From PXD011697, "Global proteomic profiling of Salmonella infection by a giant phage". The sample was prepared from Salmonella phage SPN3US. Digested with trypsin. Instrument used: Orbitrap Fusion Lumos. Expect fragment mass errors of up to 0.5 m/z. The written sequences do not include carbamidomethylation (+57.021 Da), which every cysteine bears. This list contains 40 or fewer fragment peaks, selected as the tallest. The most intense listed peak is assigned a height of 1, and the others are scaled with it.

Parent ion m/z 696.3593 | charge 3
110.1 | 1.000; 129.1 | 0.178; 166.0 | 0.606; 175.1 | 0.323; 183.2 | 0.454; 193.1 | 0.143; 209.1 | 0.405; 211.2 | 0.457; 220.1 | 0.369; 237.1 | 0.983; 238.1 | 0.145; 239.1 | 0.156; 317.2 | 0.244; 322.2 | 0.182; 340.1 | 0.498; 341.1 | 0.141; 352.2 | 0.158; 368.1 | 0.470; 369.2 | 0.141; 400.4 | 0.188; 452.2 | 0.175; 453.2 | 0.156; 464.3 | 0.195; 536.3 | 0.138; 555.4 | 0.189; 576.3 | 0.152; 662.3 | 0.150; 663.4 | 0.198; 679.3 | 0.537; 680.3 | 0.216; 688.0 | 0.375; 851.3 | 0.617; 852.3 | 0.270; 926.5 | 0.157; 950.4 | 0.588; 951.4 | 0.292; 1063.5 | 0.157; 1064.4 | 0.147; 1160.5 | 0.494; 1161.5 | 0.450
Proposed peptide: VHMAHITHPLVGDQVYGGR
Probability: 0.99
Modifications: none
Chemical formula: C92H143N29O25S
Calculated monoisotopic mass: 2086.0531 Da
Precursor mass error: +1.4 ppm
Measured neutral mass: 2086.056 Da
Interpreted peaks:
110.1 | 1.000 = immonium H; 129.1 | 0.178 = n/a; 166.0 | 0.606 = n/a; 175.1 | 0.323 = y1; 183.2 | 0.454 = n/a; 193.1 | 0.143 = n/a; 209.1 | 0.405 = a2; 211.2 | 0.457 = n/a; 220.1 | 0.369 = b4^2; 237.1 | 0.983 = b2; 238.1 | 0.145 = n/a; 239.1 | 0.156 = n/a; 317.2 | 0.244 = n/a; 322.2 | 0.182 = n/a; 340.1 | 0.498 = a3; 341.1 | 0.141 = n/a; 352.2 | 0.158 = n/a; 368.1 | 0.470 = b3; 369.2 | 0.141 = b3 iso1; 400.4 | 0.188 = n/a; 452.2 | 0.175 = y4; 453.2 | 0.156 = n/a; 464.3 | 0.195 = b8^2; 536.3 | 0.138 = n/a; 555.4 | 0.189 = n/a; 576.3 | 0.152 = b5; 662.3 | 0.150 = y6-NH3; 663.4 | 0.198 = y18^3; 679.3 | 0.537 = y6; 680.3 | 0.216 = y6 iso1; 688.0 | 0.375 = n/a; 851.3 | 0.617 = y8; 852.3 | 0.270 = y8 iso1; 926.5 | 0.157 = n/a; 950.4 | 0.588 = y9; 951.4 | 0.292 = y9 iso1; 1063.5 | 0.157 = y10; 1064.4 | 0.147 = n/a; 1160.5 | 0.494 = y11; 1161.5 | 0.450 = y11 iso1